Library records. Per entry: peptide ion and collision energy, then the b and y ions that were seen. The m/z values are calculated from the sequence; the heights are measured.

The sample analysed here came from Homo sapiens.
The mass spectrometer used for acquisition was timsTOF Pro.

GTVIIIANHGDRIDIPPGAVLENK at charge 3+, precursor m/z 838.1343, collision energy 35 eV
371.229 / 71 b_4
462.761 / 84 y_9²⁺
519.303 / 46 y_10²⁺
624.346 / 21 b_12²⁺
668.434 / 17 b_7
794.944 / 41 b_15²⁺
843.470 / 77 b_16²⁺
865.963 / 68 y_16²⁺
920.507 / 57 b_18²⁺
922.984 / 59 y_17²⁺
924.515 / 82 y_9
956.026 / 64 b_19²⁺
958.503 / 91 y_18²⁺
1015.045 / 100 y_19²⁺
1071.587 / 7 y_20²⁺
1183.645 / 55 b_23²⁺

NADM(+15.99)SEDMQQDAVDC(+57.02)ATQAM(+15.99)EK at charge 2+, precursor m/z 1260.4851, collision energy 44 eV
423.191 / 62 y_3
494.228 / 89 y_4
622.286 / 100 y_5
723.334 / 50 y_6
794.371 / 62 y_7
1069.429 / 70 y_9
1168.497 / 51 y_10

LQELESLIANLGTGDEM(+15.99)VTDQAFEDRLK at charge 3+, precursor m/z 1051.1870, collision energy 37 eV
371.193 / 100 b_3
613.319 / 34 b_5
700.351 / 37 b_6
813.435 / 34 b_7
878.473 / 12 y_7
926.519 / 37 b_8
964.439 / 34 y_17²⁺
1078.002 / 39 y_19²⁺
1170.063 / 65 y_21²⁺
1281.705 / 53 b_12